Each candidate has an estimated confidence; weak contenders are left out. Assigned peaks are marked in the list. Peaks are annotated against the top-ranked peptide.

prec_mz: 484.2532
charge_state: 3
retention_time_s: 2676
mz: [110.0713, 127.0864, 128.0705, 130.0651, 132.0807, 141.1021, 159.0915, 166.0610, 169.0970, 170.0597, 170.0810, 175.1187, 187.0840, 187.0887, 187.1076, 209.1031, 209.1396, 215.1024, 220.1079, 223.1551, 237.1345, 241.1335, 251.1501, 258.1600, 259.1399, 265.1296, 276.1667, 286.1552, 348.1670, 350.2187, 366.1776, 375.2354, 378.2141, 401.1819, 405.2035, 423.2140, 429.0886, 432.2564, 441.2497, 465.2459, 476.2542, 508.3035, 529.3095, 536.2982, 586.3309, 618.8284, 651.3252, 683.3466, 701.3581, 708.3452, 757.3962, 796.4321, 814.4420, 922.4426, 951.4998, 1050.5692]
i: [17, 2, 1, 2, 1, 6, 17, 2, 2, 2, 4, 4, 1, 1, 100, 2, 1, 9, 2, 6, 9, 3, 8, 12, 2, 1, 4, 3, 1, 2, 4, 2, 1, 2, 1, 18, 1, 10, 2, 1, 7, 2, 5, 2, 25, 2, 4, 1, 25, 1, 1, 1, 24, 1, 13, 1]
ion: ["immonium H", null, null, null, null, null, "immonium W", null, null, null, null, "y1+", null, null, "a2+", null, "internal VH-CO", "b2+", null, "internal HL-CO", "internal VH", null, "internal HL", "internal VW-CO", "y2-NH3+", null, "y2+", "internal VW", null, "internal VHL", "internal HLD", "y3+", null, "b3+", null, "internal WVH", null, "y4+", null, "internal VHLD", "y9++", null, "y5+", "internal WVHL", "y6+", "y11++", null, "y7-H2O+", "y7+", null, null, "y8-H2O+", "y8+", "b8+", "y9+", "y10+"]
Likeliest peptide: N[Deamidated]VWVHLDGPGVTR [confident, 99%]
Molecular formula: C65H99N19O19
Calculated mass: 1449.7365 Da
Matched intensity: 87%
Backbone bonds with an ion: 11 of 12
Taxon: Homo sapiens
Precursor neutral mass: 1449.738 Da

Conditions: The sample originates from Homo sapiens. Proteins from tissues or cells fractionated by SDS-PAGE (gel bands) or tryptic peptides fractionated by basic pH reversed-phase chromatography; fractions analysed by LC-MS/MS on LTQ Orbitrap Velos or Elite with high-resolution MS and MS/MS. Experimental condition: clinical group: histologically normal; time: adult; material: platelets; extract: basic reversed-phase peptide fractionation; method: basic reversed-phase fractionation, LTQ Orbitrap Velos; fraction: 11. Protease used: trypsin. The fragmentation method was HCD.